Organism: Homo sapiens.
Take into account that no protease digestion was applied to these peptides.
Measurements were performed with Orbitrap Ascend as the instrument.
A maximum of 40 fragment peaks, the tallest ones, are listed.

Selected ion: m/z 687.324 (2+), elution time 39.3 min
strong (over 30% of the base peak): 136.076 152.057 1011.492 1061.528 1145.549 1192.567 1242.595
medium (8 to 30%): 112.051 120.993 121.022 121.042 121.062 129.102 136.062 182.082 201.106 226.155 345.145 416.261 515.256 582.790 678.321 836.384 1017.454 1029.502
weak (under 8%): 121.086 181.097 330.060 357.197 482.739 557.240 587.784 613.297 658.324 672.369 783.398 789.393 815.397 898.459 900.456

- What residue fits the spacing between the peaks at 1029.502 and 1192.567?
  Spacing 163.065 -> tyrosine (Y), residue mass 163.063.

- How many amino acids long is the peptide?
  A total of 11 residues.

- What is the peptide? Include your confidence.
  MPKSDVNKEYY
ID confidence: 99%
Lower-ranked matches: none close

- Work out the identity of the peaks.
  1242.595 → y10
1192.567 → b10
1145.549 → y9
1011.492 → b9-18
136.076 → immonium Y
1017.454 → y8
345.145 → y2
226.155 → internal PK
1029.502 → b9
515.256 → b9(2+)
182.082 → y1
678.321 → p-18(2+)
201.106 → a2
357.197 → b3
900.456 → b8
815.397 → y6
658.324 → b6
613.297 → y10-17(2+)
587.784 → b10-18(2+)

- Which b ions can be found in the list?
  b3, b6, b8, b9 and b10.